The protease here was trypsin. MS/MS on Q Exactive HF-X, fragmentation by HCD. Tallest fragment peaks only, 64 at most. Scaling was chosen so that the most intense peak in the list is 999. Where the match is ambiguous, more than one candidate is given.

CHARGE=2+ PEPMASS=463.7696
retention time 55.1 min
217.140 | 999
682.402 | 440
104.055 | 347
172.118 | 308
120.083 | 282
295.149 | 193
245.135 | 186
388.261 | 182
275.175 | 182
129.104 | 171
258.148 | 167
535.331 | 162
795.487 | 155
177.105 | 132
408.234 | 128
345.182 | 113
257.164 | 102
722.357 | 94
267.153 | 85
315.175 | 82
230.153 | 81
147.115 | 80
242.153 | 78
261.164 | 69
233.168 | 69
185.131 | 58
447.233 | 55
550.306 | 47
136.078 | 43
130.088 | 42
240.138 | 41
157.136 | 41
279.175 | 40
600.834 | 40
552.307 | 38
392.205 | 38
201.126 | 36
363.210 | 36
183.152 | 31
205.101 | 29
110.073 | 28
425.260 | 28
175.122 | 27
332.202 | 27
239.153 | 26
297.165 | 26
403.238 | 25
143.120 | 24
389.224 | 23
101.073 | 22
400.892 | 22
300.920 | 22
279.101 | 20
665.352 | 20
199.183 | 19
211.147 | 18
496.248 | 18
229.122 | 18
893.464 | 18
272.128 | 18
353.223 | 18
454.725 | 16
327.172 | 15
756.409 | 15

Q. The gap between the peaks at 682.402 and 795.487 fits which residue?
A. Observed difference: 113.085. Matching residue: leucine or isoleucine (L/I). Residue mass: 113.084.

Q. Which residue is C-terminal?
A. Lysine, symbol K.

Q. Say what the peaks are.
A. 101.073 Q immonium | 104.055 M immonium | 120.083 F immonium | 129.104 y1-H2O | 130.088 y1-NH3 | 147.115 y1 | 217.140 a2 | 233.168 int LF-CO | 242.153 int IQ | 245.135 b2 | 257.164 y2-H2O | 258.148 y2-NH3 | 261.164 int LF | 267.153 int FF-CO | 275.175 y2 | 295.149 int FF | 388.261 y3 | 389.224 int FIQ | 392.205 b3 | 408.234 int LFF | 535.331 y4 | 682.402 y5 | 795.487 y6

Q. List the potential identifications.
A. MLFFIQK
P(correct): 99%
Also possible: none close